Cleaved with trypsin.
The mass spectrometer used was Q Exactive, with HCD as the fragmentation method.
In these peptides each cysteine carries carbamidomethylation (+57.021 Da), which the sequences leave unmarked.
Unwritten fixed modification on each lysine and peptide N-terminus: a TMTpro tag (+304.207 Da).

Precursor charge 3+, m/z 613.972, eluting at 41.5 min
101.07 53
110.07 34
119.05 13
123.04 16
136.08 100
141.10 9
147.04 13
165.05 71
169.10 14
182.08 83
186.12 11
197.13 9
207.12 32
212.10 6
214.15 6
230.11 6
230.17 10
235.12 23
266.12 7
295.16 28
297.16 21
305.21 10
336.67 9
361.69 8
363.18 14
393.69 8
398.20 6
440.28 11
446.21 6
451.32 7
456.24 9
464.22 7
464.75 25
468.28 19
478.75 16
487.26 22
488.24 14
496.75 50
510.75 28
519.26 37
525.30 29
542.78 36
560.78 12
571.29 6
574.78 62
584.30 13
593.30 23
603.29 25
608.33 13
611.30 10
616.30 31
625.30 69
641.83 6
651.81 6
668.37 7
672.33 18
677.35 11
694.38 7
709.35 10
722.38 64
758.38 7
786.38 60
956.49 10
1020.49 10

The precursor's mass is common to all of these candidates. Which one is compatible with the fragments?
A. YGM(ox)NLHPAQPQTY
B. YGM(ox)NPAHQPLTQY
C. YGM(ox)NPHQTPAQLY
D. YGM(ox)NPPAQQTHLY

Best fit: C

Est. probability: 99%
Peak assignments:
| m/z | ion |
|---|---|
| 101.07 | imm Q |
| 110.07 | imm H |
| 136.08 | imm Y |
| 141.10 | internal PA-CO |
| 169.10 | internal PA |
| 182.08 | y1 |
| 207.12 | internal PH-CO |
| 212.10 | internal NP |
| 230.11 | internal QT |
| 235.12 | internal PH |
| 266.12 | internal HQ |
| 295.16 | y2 |
| 297.16 | internal PAQ |
| 305.21 | tag ion |
| 363.18 | internal PHQ |
| 398.20 | internal QTPA |
| 440.28 | a1 |
| 464.22 | internal PHQT |
| 468.28 | b1 |
| 510.75 | b6^2+ |
| 519.26 | y9-NH3^2+ |
| 525.30 | b2 |
| 574.78 | b7^2+ |
| 608.33 | b3-CH4SO |
| 616.30 | b8-H2O^2+ |
| 625.30 | b8^2+ |
| 672.33 | b3 |
| 709.35 | b10^2+ |
| 722.38 | b4-CH4SO |
| 758.38 | a4 |
| 786.38 | b4 |
| 956.49 | b6-CH4SO |
| 1020.49 | b6 |